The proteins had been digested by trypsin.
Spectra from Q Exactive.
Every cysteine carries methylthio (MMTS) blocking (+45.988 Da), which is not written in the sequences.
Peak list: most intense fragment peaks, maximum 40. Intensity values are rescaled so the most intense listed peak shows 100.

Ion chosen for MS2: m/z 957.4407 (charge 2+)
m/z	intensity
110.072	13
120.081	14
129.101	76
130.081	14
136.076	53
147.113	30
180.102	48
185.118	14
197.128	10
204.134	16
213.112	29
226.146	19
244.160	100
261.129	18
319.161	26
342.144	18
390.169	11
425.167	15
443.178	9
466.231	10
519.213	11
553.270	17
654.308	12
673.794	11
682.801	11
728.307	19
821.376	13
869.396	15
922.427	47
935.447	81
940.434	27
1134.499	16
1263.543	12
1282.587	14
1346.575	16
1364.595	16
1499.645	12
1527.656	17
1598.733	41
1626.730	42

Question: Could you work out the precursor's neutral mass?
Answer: Multiplying (m/z − 1.00728) by 2 gives a neutral mass of 1912.867 Da.

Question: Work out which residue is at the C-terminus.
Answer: Lysine, K.

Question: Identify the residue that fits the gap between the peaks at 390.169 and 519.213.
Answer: Gap 129.044: glutamate (E), residue mass 129.043.

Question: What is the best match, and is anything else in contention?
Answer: LM(ox)EELDNIANTTSFDGK
P(correct): 0.99

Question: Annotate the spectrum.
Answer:
129.101  y1-H2O
922.427  y9-H2O
147.113  y1
940.434  y9
319.161  y3
261.129  b2
553.270  y5
204.134  y2
869.396  y8
1282.587  y12
120.081  Imm-F
654.308  y6
519.213  b4
390.169  b3
466.231  y4
197.128  b2-CH4SO

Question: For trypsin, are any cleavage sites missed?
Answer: The peptide contains none.

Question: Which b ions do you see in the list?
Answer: b2, b3 and b4.

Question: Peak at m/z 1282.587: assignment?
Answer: The ion y12 gives the peak at m/z 1282.587; it corresponds to the last 12 residues (DNIANTTSFDGK), charge 1+.

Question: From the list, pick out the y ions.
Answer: y1, y2, y3, y4, y5, y6, y8, y9 and y12.